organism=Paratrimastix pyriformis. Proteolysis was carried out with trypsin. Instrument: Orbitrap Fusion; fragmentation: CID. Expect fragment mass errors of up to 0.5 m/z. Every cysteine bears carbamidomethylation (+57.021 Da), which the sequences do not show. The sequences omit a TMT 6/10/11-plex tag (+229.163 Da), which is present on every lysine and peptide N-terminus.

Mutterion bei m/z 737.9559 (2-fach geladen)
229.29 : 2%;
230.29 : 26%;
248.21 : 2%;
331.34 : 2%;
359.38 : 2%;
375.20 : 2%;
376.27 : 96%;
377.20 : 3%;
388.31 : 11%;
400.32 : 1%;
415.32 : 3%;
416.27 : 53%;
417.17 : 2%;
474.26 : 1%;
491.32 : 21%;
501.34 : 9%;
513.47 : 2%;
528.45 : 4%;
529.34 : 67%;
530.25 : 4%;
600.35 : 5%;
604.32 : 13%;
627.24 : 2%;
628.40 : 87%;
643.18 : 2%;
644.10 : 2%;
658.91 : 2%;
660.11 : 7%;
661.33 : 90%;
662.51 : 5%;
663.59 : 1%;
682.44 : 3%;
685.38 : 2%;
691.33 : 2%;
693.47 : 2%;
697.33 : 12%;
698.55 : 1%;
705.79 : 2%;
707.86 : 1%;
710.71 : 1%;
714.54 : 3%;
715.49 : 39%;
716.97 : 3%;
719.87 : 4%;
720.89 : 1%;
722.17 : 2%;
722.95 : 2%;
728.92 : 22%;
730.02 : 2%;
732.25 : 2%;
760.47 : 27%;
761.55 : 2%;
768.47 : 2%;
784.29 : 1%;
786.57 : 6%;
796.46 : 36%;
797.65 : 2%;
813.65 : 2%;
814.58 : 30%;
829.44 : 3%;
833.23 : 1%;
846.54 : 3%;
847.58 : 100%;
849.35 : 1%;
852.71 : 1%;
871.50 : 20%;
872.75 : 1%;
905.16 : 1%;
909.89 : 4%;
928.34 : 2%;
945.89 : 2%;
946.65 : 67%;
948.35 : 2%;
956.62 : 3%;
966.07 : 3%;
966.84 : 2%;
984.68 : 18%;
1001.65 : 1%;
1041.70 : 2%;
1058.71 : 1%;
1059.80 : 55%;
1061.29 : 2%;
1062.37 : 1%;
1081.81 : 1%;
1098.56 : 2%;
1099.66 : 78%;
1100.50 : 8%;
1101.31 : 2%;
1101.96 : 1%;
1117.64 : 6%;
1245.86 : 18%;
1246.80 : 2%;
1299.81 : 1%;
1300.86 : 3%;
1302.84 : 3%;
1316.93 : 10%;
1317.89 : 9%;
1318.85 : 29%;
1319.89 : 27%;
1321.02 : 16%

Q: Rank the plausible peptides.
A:
- WLVSVGIDK - 99%

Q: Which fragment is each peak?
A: y6 (847.58), y1 (376.27), y4 (661.33), b3 (628.40), b8 (1099.66), y7 (946.65), b2 (529.34), y8 (1059.80), b1 (416.27), b4 (715.49), b5-H2O (796.46), b5 (814.58), y5 (760.47), prec-H2O^2 (728.92), y2 (491.32), b6 (871.50), b7 (984.68), y3 (604.32), b4-H2O (697.33), a1 (388.31), a2 (501.34), b8+i (1100.50), a5 (786.57), a3 (600.35), y4+i (662.51), b2+i (530.25), a7 (956.62), y1+i (377.20), y6-H2O^2 (415.32), y6-H2O (829.44), b1+i (417.17), b5-H2O+i (797.65), y8-H2O (1041.70), y5+i (761.55)

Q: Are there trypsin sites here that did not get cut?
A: No site was missed.